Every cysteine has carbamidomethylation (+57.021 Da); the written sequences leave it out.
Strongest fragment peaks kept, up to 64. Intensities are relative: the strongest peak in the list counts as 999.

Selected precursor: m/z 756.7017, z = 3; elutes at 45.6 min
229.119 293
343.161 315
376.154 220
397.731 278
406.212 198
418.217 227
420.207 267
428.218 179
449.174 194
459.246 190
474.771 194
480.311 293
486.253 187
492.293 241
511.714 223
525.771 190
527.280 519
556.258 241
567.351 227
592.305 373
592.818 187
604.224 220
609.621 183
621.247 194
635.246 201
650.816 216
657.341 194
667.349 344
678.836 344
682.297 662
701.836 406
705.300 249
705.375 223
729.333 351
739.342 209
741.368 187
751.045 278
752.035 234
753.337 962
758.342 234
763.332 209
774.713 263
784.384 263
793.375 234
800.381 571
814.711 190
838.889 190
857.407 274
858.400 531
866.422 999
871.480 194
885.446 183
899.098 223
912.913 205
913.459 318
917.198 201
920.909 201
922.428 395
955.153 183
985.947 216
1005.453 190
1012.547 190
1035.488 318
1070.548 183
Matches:
#1 VADQISDALIDNFLAFDADSK | good
PTMs: none | Elemental formula: C100H154N24O36 | Explained intensity: 28% | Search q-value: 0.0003
Identified fragments:
229.119 293 ?
343.161 315 int(IDN)
376.154 220 ?
397.731 278 ?
406.212 198 ?
418.217 227 ?
420.207 267 y_4
428.218 179 ?
449.174 194 ?
459.246 190 ?
474.771 194 ?
480.311 293 ?
486.253 187 ?
492.293 241 ?
511.714 223 ?
525.771 190 ?
527.280 519 b_5
556.258 241 ?
567.351 227 ?
592.305 373 ?
592.818 187 ?
604.224 220 ?
609.621 183 ?
621.247 194 ?
635.246 201 ?
650.816 216 ?
657.341 194 ?
667.349 344 ?
678.836 344 ?
682.297 662 y_6
701.836 406 ?
705.300 249 ?
705.375 223 ?
729.333 351 b_7
739.342 209 ?
741.368 187 ?
751.045 278 ?
752.035 234 ?
753.337 962 y_7
758.342 234 ?
763.332 209 ?
774.713 263 ?
784.384 263 ?
793.375 234 ?
800.381 571 b_8
814.711 190 ?
838.889 190 ?
857.407 274 ?
858.400 531 ?
866.422 999 y_8
871.480 194 ?
885.446 183 ?
899.098 223 ?
912.913 205 ?
913.459 318 b_9
917.198 201 ?
920.909 201 ?
922.428 395 ?
955.153 183 ?
985.947 216 ?
1005.453 190 ?
1012.547 190 ?
1035.488 318 ?
1070.548 183 ?

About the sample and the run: Biological source: Flavobacterium sp. F52. Experimental condition: strain: DSM2064 (UW101); material: whole cells; medium: minimal A medium with xyloglucan. The proteins had been digested by trypsin. Analysis was carried out on Orbitrap Fusion.